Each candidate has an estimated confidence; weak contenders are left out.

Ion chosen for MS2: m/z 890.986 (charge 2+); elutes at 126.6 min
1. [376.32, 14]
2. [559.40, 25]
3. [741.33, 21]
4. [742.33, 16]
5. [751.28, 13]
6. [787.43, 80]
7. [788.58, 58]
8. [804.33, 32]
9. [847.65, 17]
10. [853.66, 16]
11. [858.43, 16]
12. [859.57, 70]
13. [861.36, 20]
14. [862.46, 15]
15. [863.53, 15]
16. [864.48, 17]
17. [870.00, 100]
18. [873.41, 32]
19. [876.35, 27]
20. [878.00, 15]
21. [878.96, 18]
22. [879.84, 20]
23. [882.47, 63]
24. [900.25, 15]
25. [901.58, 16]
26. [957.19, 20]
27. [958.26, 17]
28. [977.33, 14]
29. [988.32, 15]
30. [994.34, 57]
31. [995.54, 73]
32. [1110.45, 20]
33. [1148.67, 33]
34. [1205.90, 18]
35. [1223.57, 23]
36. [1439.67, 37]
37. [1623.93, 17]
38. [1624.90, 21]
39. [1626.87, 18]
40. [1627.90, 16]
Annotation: 994.34 y8, 559.40 b3 +(+229.16)-LSE, 787.43 b5 +LD, 863.53 y7-H2O, 864.48 y7-NH3
Suggested sequence: (+229.16)-LSELDLSYNQLTR
Probability correct: 0.90
Competing matches: none
Modified residues: a TMT 6/10/11-plex tag on the N-terminus | Theoretical neutral mass: 1779.9570 Da | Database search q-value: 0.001 | Species: Homo sapiens | Precursor neutral mass: 1779.957 Da | Order not shown by the fragments: L1-E3, L4-D5, L6-R13

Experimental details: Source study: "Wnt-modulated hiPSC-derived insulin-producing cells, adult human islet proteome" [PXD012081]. The material is from Homo sapiens. Sample details: run type: fraction series; material: hiPSC-derived pancreatic endocrine cells and adult pancreatic islets (mixed in TMT pool); extract: basic pH reversed-phase peptide fraction. Proteins were cut into peptides with trypsin. The fragmentation method was CID, and the measurements were made on Orbitrap Fusion. Fragment tolerance: 0.5 m/z.